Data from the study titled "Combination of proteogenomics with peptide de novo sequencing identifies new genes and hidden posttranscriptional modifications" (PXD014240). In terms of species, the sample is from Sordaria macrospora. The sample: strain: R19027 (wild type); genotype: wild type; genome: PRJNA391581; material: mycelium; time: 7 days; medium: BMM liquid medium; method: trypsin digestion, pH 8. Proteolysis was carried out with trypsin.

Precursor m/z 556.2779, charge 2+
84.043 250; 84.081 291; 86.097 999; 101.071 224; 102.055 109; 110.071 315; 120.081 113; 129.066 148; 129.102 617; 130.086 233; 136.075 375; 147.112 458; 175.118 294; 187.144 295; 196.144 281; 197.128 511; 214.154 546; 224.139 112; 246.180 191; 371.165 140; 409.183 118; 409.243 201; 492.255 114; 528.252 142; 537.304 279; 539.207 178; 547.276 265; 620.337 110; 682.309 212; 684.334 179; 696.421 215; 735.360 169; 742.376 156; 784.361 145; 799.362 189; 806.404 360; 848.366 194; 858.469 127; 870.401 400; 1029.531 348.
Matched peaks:
147.11,y(1)+ +K
246.18,y(2)+ +V
409.24,y(3)+ +Y
537.30,y(5)+ +GA
684.33,y(6)+ +M[Oxidation]
799.36,y(7)+ +D
870.40,y(8)+ +A
129.10,y(1)-H2O+
130.09,y(1)-NH3+
620.34,y(6)-CH4SO+
735.36,y(7)-CH4SO+
806.40,y(8)-CH4SO+
224.14,b(2)-H2O+
848.37,b(8)-H2O+
101.07,a(1)+
214.15,a(2)+
547.28,p-H2O++
129.07,int(GA)
84.04,immonium Q-NH3
84.08,immonium K-NH3
86.10,immonium L/I
136.08,immonium Y
Best match: QIADM[Oxidation]GAYVK
Reliability: 0.99
Also possible: none found
Mods: oxidation on M5
Formula: C48H78N12O16S
Monoisotopic mass: 1110.5379 Da
Precursor error: +3.0 ppm
Matched intensity: 64%
Backbone bonds with an ion: 7 of 9
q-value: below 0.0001
Observed mass: 1110.541 Da
Order taken from the database: Q1-I2, G6-A7